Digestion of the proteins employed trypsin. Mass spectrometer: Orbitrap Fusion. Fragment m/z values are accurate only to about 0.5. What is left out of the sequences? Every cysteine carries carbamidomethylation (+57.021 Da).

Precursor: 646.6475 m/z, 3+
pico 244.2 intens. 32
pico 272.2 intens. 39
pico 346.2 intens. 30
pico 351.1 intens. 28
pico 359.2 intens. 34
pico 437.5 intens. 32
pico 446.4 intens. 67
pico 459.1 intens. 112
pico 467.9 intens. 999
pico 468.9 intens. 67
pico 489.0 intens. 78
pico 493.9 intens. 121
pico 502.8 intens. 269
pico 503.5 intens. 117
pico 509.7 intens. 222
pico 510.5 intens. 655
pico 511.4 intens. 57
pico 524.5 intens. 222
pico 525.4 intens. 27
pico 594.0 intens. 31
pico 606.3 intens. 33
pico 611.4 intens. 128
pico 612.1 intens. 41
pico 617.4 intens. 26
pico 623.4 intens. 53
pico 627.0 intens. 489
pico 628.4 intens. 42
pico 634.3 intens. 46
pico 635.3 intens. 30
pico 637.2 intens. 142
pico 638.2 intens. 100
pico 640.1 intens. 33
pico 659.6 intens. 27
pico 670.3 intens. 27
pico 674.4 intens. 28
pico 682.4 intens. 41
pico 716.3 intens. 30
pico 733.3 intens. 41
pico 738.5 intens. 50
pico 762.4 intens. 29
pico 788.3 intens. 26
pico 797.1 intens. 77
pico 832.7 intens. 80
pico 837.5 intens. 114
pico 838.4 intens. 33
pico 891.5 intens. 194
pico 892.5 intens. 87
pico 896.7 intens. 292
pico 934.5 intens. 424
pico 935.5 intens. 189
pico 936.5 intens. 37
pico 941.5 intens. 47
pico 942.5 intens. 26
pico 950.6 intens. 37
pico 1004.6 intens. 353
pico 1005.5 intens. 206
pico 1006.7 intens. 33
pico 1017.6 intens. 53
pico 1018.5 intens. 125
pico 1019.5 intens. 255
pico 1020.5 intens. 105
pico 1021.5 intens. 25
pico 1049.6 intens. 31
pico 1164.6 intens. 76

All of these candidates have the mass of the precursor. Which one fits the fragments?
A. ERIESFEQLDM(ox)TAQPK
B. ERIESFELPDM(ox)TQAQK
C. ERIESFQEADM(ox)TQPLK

Answer: B
Matches among the b and y ions: 10 for A, 15 for B and 6 for C.

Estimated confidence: high, 99%
Explained peaks: 346.2 (y3), 446.4 (b7^2), 459.1 (y8-18^2), 467.9 (y8^2), 493.9 (b8-18^2), 502.8 (b8^2), 510.5 (b4-18), 524.5 (y9^2), 682.4 (b11^2), 762.4 (b6), 797.1 (b13^2), 832.7 (b14^2), 837.5 (y7), 838.4 (y7 isotope), 891.5 (b7), 892.5 (b7 isotope), 896.7 (b15^2), 934.5 (y8), 935.5 (y8 isotope), 1004.6 (b8), 1005.5 (b8 isotope)